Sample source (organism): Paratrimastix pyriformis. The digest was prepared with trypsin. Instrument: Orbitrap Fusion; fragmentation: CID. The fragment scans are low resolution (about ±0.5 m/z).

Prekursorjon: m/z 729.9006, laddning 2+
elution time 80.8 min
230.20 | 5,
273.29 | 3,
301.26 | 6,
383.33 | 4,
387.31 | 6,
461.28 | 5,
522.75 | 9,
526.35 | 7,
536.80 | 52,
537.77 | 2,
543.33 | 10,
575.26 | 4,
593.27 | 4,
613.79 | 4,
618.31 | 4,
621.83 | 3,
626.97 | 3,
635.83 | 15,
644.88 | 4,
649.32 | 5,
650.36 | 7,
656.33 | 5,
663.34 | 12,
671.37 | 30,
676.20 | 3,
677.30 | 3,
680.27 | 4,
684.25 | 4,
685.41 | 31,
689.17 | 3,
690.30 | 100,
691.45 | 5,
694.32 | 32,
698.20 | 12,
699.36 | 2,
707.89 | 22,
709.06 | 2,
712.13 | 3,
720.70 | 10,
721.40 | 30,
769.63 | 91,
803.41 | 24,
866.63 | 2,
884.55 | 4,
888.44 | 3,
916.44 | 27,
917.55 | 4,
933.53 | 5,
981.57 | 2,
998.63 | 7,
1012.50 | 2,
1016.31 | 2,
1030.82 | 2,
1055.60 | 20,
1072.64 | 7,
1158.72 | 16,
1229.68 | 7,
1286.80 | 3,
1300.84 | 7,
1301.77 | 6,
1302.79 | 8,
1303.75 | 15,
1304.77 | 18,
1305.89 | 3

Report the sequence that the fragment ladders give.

Taking the precursor at m/z 729.9006 with its charge of 2+, we get a neutral mass of 1457.787 Da.

Stepping through the y ions from the C-terminus, beginning from water plus a proton (19.018):
y 387.31: +368.29 = unidentified residues
y 543.33: +156.02 = R
y 769.63: +226.30 = a gap that may be E + P, or L/I + L/I (this step gives no order)
y 884.55: +114.92 = D
y 998.63: +114.08 = N
y 1158.72: +160.09 = C(+57.02)
Delta mass, final y ion to intact peptide (MH+): 300.07 = A with the terminal +229.16

b-ion series, N-terminus onward, starting at 1.007 (a proton):
b1 301.26: +300.25 = A with the terminal +229.16
b2 461.28: +160.02 = C(+57.02)
b3 575.26: +113.98 = N
b4 690.30: +115.04 = D
b5 803.41: +113.11 = L/I
b6 916.44: +113.03 = L/I
b7 1072.64: +156.20 = R
The last b ion falls 368.14 short of MH+ minus water, which corresponds to unidentified residues

Partial sequence: [TMT6plex]-AC[Carbamidomethyl]NDLLR(368.29 Da). L = Leu or Ile.

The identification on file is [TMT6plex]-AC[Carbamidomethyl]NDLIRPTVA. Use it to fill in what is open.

The gap of 368.29 is PTVA, calculated 368.206.
The peptide's calculated mass is 1457.786 Da.

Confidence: near certain
Assigned peaks: 387.31 -> y4; 543.33 -> y5; 769.63 -> y7; 884.55 -> y8; 998.63 -> y9; 1158.72 -> y10; 301.26 -> b1; 461.28 -> b2; 575.26 -> b3; 690.30 -> b4; 803.41 -> b5; 916.44 -> b6; 1072.64 -> b7; 536.80 -> b7^2+; 635.83 -> b9^2+; 685.41 -> b10^2+; 526.35 -> y5-NH3; 866.63 -> y8-H2O; 981.57 -> y9-NH3; 1055.60 -> b7-NH3; 273.29 -> a1; 720.70 -> p-H2O^2+; 691.45 -> b4 M+1; 917.55 -> b6 M+1